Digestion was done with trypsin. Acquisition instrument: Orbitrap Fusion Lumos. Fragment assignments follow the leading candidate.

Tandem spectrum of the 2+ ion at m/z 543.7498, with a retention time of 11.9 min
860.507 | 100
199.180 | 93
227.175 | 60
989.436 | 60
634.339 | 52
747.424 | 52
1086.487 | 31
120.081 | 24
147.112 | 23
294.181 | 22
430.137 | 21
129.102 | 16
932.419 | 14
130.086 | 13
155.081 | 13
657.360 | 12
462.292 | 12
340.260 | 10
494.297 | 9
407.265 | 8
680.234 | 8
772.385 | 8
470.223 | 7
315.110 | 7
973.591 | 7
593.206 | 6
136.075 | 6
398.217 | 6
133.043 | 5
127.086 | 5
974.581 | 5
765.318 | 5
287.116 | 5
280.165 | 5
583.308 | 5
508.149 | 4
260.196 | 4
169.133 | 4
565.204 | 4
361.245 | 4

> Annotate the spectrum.
147.112: y1; 294.181: y2; 407.265: y3; 494.297: y4; 657.360: y5; 772.385: y6; 932.419: y7; 989.436: y8; 155.081: b2; 315.110: b3; 430.137: b4; 593.206: b5; 680.234: b6; 129.102: y1-H2O; 130.086: y1-NH3; 127.086: a2; 287.116: a3; 565.204: a5; 1086.487: parent; 120.081: Imm-F; 133.043: Imm-C(cam); 136.075: Imm-Y

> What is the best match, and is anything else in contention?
{"PGC[Carbamidomethyl]DYSLFK": "99%"}
Looks chimeric with: IIILGDTTLK (2+, m/z 543.84): 227.175: b2; 260.196: y2; 340.260: b3; 361.245: y3; 462.292: y4; 634.339: y6; 747.424: y7; 860.507: y8; 973.591: y9